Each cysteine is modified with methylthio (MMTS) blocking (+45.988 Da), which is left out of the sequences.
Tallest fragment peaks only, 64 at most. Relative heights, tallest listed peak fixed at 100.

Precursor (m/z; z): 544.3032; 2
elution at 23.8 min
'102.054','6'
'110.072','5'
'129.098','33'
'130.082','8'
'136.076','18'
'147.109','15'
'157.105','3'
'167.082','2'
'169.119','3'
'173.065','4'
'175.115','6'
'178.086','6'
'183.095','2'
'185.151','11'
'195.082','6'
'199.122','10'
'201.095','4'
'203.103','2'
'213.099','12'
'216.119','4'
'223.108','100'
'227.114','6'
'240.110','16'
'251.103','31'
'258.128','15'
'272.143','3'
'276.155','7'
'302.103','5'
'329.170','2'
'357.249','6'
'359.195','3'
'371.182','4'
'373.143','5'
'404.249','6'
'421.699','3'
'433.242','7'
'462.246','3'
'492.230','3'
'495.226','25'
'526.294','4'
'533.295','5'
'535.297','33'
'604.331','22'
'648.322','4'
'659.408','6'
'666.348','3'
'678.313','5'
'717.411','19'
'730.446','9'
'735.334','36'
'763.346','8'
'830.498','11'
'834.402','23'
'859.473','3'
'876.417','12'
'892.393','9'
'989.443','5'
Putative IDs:
1) QEIIAEKEK - 99%
PTMs: none | Formula: C47H82N12O17 | Measured neutral mass: 1086.592 Da | Order not fixed by the main ion series: Q1-E2, E8-K9
Annotation:
'102.054','6' imm(E)
'110.072','5' ?
'129.098','33' ?
'130.082','8' ?
'136.076','18' ?
'147.109','15' ?
'157.105','3' ?
'167.082','2' ?
'169.119','3' ?
'173.065','4' ?
'175.115','6' ?
'178.086','6' ?
'183.095','2' ?
'185.151','11' ?
'195.082','6' ?
'199.122','10' ?
'201.095','4' ?
'203.103','2' ?
'213.099','12' ?
'216.119','4' ?
'223.108','100' ?
'227.114','6' ?
'240.110','16' ?
'251.103','31' ?
'258.128','15' ?
'272.143','3' ?
'276.155','7' y2
'302.103','5' ?
'329.170','2' ?
'357.249','6' ?
'359.195','3' ?
'371.182','4' ?
'373.143','5' ?
'404.249','6' y3
'421.699','3' ?
'433.242','7' ?
'462.246','3' b8-H2O 2+
'492.230','3' ?
'495.226','25' ?
'526.294','4' ?
'533.295','5' y4
'535.297','33' precursor-H2O 2+
'604.331','22' y5
'648.322','4' ?
'659.408','6' ?
'666.348','3' b6-H2O
'678.313','5' ?
'717.411','19' y6
'730.446','9' ?
'735.334','36' ?
'763.346','8' ?
'830.498','11' y7
'834.402','23' ?
'859.473','3' ?
'876.417','12' ?
'892.393','9' ?
'989.443','5' ?

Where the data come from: Sample organism: Gallus gallus. Sample details: strain: specific-pathogen-free White Leghorn; material: spleen; time: 4 days post-infection. Digestion enzyme: trypsin. MS instrument: Q Exactive.